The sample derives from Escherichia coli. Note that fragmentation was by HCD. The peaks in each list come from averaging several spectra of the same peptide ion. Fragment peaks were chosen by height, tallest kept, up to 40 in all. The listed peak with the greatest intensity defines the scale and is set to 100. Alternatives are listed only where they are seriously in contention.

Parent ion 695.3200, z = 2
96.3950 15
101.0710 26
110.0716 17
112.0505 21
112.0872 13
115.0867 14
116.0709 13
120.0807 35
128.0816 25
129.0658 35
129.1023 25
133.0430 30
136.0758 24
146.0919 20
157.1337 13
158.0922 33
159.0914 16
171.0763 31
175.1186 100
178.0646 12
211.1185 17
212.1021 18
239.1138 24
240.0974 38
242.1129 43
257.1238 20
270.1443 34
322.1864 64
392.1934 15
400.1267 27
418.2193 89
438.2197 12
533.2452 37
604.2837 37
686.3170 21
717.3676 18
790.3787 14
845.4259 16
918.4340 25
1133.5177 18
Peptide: QQC[Carbamidomethyl]QQIAN[Deamidated]GWR (99%)
Mods: carbamidomethylation on C3 and deamidation on N8
Formula: C57H88N20O19S
Backbone bonds with an ion: 7 of 10
Peak labels:
96.3950 15 n/a
101.0710 26 a1+
110.0716 17 n/a
112.0505 21 n/a
112.0872 13 imm R-NH3
115.0867 14 n/a
116.0709 13 n/a
120.0807 35 n/a
128.0816 25 n/a
129.0658 35 n/a
129.1023 25 n/a
133.0430 30 imm C(cam)
136.0758 24 n/a
146.0919 20 n/a
157.1337 13 n/a
158.0922 33 y1-NH3+
159.0914 16 imm W
171.0763 31 n/a
175.1186 100 y1+
178.0646 12 n/a
211.1185 17 n/a
212.1021 18 n/a
239.1138 24 b2-H2O+
240.0974 38 b2-NH3+
242.1129 43 n/a
257.1238 20 b2+
270.1443 34 n/a
322.1864 64 n/a
392.1934 15 n/a
400.1267 27 b3-NH3+
418.2193 89 y3+
438.2197 12 n/a
533.2452 37 y4+
604.2837 37 y5+
686.3170 21 p-H2O++
717.3676 18 y6+
790.3787 14 n/a
845.4259 16 y7+
918.4340 25 n/a
1133.5177 18 y9+